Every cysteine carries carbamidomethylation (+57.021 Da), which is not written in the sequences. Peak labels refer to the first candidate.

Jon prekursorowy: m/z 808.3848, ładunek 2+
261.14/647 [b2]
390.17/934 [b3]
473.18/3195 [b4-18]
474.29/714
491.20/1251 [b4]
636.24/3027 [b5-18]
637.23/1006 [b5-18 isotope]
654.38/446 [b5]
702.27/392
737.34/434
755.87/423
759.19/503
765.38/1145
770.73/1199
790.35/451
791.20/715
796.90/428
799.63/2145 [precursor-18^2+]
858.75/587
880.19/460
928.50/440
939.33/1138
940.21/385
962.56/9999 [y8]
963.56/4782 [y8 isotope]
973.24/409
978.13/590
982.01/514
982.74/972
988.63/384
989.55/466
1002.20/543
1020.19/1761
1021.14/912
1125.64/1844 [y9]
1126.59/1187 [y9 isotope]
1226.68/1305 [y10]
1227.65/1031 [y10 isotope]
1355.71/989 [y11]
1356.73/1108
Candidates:
1) [+26.0157]-YAETYPELAEEFK - very low, 35%
Measured neutral mass: 1614.755 Da

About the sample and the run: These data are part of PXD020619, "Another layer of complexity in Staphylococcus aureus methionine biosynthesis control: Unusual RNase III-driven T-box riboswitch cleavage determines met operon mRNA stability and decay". Organism of origin: Staphylococcus aureus subsp. aureus str. Newman. Digestion was done with trypsin. Fragmentation by CID. Fragment m/z values are accurate only to about 0.5.